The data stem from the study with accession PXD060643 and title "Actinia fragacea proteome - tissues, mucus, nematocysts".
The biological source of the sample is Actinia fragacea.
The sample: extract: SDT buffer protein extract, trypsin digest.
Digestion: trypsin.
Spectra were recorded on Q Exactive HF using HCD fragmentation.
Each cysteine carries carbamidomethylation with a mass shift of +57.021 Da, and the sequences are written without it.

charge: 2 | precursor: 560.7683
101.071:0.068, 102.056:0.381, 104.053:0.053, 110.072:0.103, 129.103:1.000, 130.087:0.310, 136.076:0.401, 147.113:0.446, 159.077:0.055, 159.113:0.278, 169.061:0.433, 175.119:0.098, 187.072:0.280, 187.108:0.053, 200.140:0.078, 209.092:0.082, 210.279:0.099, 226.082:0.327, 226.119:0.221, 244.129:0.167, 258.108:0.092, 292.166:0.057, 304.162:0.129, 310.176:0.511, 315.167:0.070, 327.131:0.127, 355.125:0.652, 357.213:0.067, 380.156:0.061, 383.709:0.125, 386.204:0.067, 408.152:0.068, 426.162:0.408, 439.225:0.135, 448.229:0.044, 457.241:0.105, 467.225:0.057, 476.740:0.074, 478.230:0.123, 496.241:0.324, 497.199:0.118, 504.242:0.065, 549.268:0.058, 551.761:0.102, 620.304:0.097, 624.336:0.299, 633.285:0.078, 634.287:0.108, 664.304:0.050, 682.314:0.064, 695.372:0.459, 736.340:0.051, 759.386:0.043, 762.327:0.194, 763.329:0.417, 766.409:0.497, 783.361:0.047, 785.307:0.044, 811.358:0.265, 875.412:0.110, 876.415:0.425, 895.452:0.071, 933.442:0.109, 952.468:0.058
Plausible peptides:
- AN[-17.0265]GEAAKGEYK 75%
- another sequence or form 25%
Observed mass: 1119.522 Da
Peak assignments: y1 at 147.113 | y2 at 310.176 | y4 at 496.241 | y5 at 624.336 | y6 at 695.372 | y7 at 766.409 | y7^2 at 383.709 | y8 at 895.452 | y8^2 at 448.229 | y9 at 952.468 | y9^2 at 476.740 | b2 at 169.061 | b3 at 226.082 | b4 at 355.125 | b5 at 426.162 | b6 at 497.199 | b8 at 682.314 | b9 at 811.358 | y1-H2O at 129.103 | y1-NH3 at 130.087 | y2-H2O at 292.166 | y4-H2O at 478.230 | y5-NH3^2 at 304.162 | b5-H2O at 408.152 | b8-H2O at 664.304 | a4 at 327.131 | a9 at 783.361 | precursor-H2O^2 at 551.761 | int. GE-CO at 159.077 | int. GE at 187.072 | int. AK at 200.140 | int. GEA at 258.108 | int. KGE at 315.167 | int. AKGE at 386.204 | imm(E) at 102.056 | imm(Y) at 136.076